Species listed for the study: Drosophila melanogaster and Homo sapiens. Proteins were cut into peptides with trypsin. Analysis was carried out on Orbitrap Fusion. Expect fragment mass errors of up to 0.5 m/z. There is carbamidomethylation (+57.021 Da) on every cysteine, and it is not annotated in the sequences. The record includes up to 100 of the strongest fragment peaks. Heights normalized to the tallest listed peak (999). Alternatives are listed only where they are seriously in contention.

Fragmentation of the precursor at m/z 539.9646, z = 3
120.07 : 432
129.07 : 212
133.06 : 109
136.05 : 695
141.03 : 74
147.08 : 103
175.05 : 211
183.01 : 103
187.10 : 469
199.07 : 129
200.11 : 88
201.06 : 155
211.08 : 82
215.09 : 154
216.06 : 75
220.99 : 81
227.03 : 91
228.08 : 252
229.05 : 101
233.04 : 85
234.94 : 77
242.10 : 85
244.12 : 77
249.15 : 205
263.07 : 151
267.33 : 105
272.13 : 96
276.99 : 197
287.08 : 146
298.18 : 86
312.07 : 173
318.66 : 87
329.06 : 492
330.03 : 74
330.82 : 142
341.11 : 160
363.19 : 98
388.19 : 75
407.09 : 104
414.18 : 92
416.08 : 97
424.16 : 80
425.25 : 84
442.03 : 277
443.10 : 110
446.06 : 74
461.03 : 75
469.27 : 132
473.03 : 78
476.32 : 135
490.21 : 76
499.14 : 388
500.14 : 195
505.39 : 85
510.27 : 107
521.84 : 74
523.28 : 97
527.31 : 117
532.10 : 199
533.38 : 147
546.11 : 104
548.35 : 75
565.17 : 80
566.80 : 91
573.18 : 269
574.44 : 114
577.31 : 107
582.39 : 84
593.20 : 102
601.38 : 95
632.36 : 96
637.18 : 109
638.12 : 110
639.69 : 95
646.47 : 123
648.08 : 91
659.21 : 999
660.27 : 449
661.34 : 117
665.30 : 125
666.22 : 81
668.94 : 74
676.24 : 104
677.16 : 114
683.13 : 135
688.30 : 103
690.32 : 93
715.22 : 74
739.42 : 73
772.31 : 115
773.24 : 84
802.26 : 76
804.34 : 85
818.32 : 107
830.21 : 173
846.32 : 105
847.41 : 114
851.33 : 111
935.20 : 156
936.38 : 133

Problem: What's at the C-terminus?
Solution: That is arginine (R).

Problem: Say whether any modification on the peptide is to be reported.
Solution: Modifications to report: none.

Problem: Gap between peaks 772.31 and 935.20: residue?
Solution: Here the gap is 162.89, a match for tyrosine (Y) with its residue mass of 163.06.

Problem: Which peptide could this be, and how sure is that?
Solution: TINLLQYICGLGPR [99%]

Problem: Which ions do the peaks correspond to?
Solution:
- 175.05: y(1)
- 272.13: y(2)
- 499.14: y(5)
- 659.21: y(6)
- 772.31: y(7)
- 935.20: y(8)
- 532.10: y(9)^2+
- 215.09: b(2)
- 846.32: b(7)
- 187.10: a(2)
- 312.07: b(3)-17 or y(3)-17
- 329.06: y(3) or b(3)
- 442.03: y(4) or b(4)
- 136.05: immonium Y
- 660.27: y(6) M+1

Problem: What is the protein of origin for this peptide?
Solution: Transcription elongation factor SPT6 (Spt6, Q9W420, Drosophila melanogaster), residues 986 to 999 (shared; other genes: 1).

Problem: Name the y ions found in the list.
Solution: y1, y2, y5, y6, y7, y8 and y9.